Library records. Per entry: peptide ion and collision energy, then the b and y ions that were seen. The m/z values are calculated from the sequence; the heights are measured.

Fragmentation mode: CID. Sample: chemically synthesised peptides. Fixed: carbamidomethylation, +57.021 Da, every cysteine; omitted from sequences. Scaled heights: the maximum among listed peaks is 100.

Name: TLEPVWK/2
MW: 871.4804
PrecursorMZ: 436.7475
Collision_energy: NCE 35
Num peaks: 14
147.113 1 y1
215.139 33 b2
265.160 1 y4 2+
329.682 1 y5 2+
333.192 2 y2
344.182 9 b3
386.224 2 y6 2+
432.261 1 y3
441.234 1 b4
529.313 29 y4
540.303 1 b5
658.356 100 y5
726.382 2 b6
771.440 2 y6

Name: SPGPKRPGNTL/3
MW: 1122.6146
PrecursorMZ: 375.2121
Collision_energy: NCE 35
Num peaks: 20
132.102 3 y1
185.092 2 b2
233.150 1 y2
234.134 1 b5 2+
242.114 1 b3
312.185 1 b6 2+
329.188 1 y6 2+
339.166 1 b4
347.193 1 y3
389.222 1 b8 2+
393.235 1 y7 2+
441.761 3 y8 2+
446.243 7 b9 2+
467.261 1 b5
470.272 13 y9 2+
496.767 100 b10 2+
501.267 1 y5
518.799 2 y10 2+
623.362 1 b6
657.368 1 y6

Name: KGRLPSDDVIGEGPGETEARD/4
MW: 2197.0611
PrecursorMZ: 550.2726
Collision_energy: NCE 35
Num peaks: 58
181.095 1 y3 2+
186.124 1 b2
228.158 2 b4 2+
290.146 4 y2
290.487 4 b8 3+
296.140 8 y5 2+
320.200 1 b6 2+
323.510 6 b9 3+
342.225 5 b3
360.662 2 y6 2+
361.183 21 y3
361.205 21 b10 3+
377.714 5 b7 2+
380.212 4 b11 3+
389.172 1 y7 2+
423.226 6 b12 3+
435.227 6 b8 2+
437.699 27 y8 2+
442.233 10 b13 3+
455.309 1 b4
466.209 16 y9 2+
474.584 7 b14 3+
484.762 27 b9 2+
490.226 20 y4
493.591 19 b15 3+
530.731 12 y10 2+
536.606 68 b16 3+
552.362 1 b5
559.241 1 y11 2+
569.814 23 b11 2+
570.288 23 b17 3+
591.273 25 y5
615.784 2 y12 2+
634.336 48 b12 2+
639.394 2 b6
662.846 100 b13 2+
665.318 3 y13 2+
671.656 3 y19 3+
689.015 34 b20 3+
690.663 12 y20 3+
711.373 4 b14 2+
720.316 6 y6
722.831 7 y14 2+
739.884 15 b15 2+
754.421 2 b7
777.337 4 y7
780.345 1 y15 2+
804.405 24 b16 2+
854.929 3 b17 2+
869.448 2 b8
872.387 8 y17 2+
874.390 3 y8
919.450 1 b18 2+
928.929 1 y18 2+
931.412 1 y9
968.516 2 b9
1035.490 1 y20 2+
1117.476 1 y11

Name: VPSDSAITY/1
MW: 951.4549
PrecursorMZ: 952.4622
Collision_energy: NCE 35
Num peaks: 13
283.129 1 y2
284.160 1 b3
396.213 1 y3
399.187 11 b4
467.250 2 y4
486.219 12 b5
554.282 3 y5
557.257 30 b6
669.309 2 y6
670.341 100 b7
756.341 1 y7
771.388 32 b8
853.394 13 y8

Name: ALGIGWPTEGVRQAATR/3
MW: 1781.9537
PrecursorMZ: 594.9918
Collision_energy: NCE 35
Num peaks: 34
175.119 1 y1
185.128 4 b2
242.150 9 b3
276.167 1 y2
347.204 1 y3
351.704 1 y6 2+
355.234 9 b4
401.238 1 y7 2+
412.255 5 b5
418.241 1 y4
429.749 9 y8 2+
494.270 1 y9 2+
544.794 1 y10 2+
546.299 1 y5
593.320 1 y11 2+
598.335 1 b6
619.338 1 b12 2+
683.367 1 b13 2+
686.360 41 y12 2+
695.388 1 b7
702.401 1 y6
714.871 85 y13 2+
754.404 1 b15 2+
771.413 11 y14 2+
796.435 1 b8
799.924 100 y15 2+
856.466 1 y16 2+
858.490 1 y8
925.478 1 b9
982.499 1 b10
987.533 1 y9
1081.568 1 b11
1088.581 1 y10
1185.633 1 y11

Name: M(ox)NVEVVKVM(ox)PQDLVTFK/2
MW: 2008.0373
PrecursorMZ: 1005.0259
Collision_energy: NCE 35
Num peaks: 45
294.181 2 y2
361.154 11 b3
395.229 15 y3
458.252 1 b8 2+
474.263 4 y8 2+
490.197 9 b4
494.297 9 y4
547.781 3 y9 2+
580.296 1 b10 2+
589.265 23 b5
597.315 3 y10 2+
607.381 42 y5
644.325 5 b11 2+
661.363 8 y11 2+
688.333 26 b6
710.897 5 y12 2+
722.408 8 y6
758.381 5 b13 2+
760.431 10 y13 2+
807.915 8 b14 2+
816.428 14 b7
824.953 13 y14 2+
850.467 5 y7
858.439 17 b15 2+
874.487 25 y15 2+
915.497 45 b8
931.508 23 y16 2+
931.973 23 b16 2+
947.520 100 y8
1062.532 35 b9
1094.555 61 y9
1159.585 6 b10
1193.623 67 y10
1287.644 6 b11
1321.718 72 y11
1402.671 40 b12
1420.787 44 y12
1515.755 7 b13
1519.855 17 y13
1614.823 16 b14
1648.898 15 y14
1715.871 10 b15
1747.966 1 y15
1862.009 1 y16
1862.939 2 b16

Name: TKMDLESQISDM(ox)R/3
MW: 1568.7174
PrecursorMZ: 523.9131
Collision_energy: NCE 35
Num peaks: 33
175.119 12 y1
181.099 2 b3 2+
219.094 3 y3 2+
230.150 17 b2
262.610 12 y4 2+
295.154 2 b5 2+
319.152 37 y5 2+
322.154 95 y2
359.676 12 b6 2+
361.190 10 b3
383.182 16 y6 2+
403.192 18 b7 2+
426.698 58 y7 2+
437.181 45 y3
467.221 96 b8 2+
476.217 13 b4
491.219 41 y8 2+
524.213 1 y4
547.761 9 y9 2+
567.279 33 b10 2+
589.301 25 b5
605.274 18 y10 2+
624.792 13 b11 2+
637.297 100 y5
670.795 18 y11 2+
698.310 10 b12 2+
718.344 49 b6
765.356 7 y6
805.376 21 b7
852.388 7 y7
933.435 63 b8
1046.519 7 b9
1209.542 1 y10

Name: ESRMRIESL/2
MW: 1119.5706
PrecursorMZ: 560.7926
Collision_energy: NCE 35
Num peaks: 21
217.082 1 b2
219.134 6 y2
309.184 1 y5 2+
330.666 4 b5 2+
348.177 1 y3
373.183 3 b3
374.705 1 y6 2+
387.208 5 b6 2+
451.729 22 b7 2+
461.261 2 y4
495.245 40 b8 2+
496.271 100 y8 2+
504.223 59 b4
617.362 2 y5
660.325 6 b5
748.402 4 y6
773.409 1 b6
902.451 2 b7
904.503 1 y7
989.483 1 b8
991.535 1 y8

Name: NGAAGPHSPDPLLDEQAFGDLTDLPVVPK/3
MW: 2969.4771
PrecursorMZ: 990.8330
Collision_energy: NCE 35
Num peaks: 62
326.723 1 y6 2+
343.234 5 y3
371.167 1 b5
395.186 1 b9 2+
442.302 1 y4
452.699 1 b10 2+
491.303 1 y9 2+
501.225 1 b11 2+
539.355 27 y5
548.816 1 y10 2+
557.767 1 b12 2+
577.327 1 y11 2+
605.279 1 b7
614.309 1 b13 2+
650.861 1 y12 2+
652.439 5 y6
686.380 1 y13 2+
692.311 1 b8
736.344 1 b15 2+
750.409 1 y14 2+
767.466 10 y7
789.364 1 b9
800.374 4 b16 2+
835.892 14 b17 2+
868.514 9 y8
872.444 1 y16 2+
904.391 5 b10
909.426 14 b18 2+
928.986 2 y17 2+
937.937 4 b19 2+
981.598 6 y9
985.528 1 y18 2+
995.451 1 b20 2+
1051.993 10 b21 2+
1091.568 1 y20 2+
1096.625 5 y10
1102.516 10 b22 2+
1114.528 1 b12
1140.094 1 y21 2+
1153.646 14 y11
1160.030 16 b23 2+
1216.572 66 b24 2+
1227.612 5 b13
1300.666 10 y24 2+
1300.715 10 y12
1314.632 51 b26 2+
1329.177 1 y25 2+
1342.639 2 b14
1364.167 100 b27 2+
1364.695 100 y26 2+
1371.752 4 y13
1400.214 1 y27 2+
1412.693 1 b28 2+
1428.724 1 y28 2+
1471.681 1 b15
1499.810 1 y14
1599.740 1 b16
1628.853 1 y15
1670.777 1 b17
1743.880 1 y16
1817.845 1 b18
1989.894 1 b20

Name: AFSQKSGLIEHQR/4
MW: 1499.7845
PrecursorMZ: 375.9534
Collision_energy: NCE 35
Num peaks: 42
147.417 1 y3 3+
152.092 1 y2 2+
175.119 1 y1
190.431 1 y4 3+
219.113 6 b2
220.622 2 y3 2+
228.126 1 y5 3+
265.821 1 y6 3+
281.653 1 b5 2+
284.828 1 y7 3+
285.143 1 y4 2+
303.178 1 y2
306.145 1 b3
313.838 2 y8 3+
325.169 1 b6 2+
341.685 1 y5 2+
353.680 2 b7 2+
356.537 2 y9 3+
398.227 1 y6 2+
399.223 1 y10 3+
400.212 1 b11 3+
426.738 1 y7 2+
428.234 100 y11 3+
434.203 1 b4
440.236 1 y3
442.898 5 b12 3+
470.254 3 y8 2+
477.256 16 y12 3+
531.285 1 b10 2+
534.301 1 y9 2+
562.298 1 b5
569.279 1 y4
598.331 1 y10 2+
641.847 1 y11 2+
649.330 1 b6
663.844 1 b12 2+
682.363 1 y5
706.352 1 b7
715.381 1 y12 2+
795.447 1 y6
819.436 1 b8
852.469 1 y7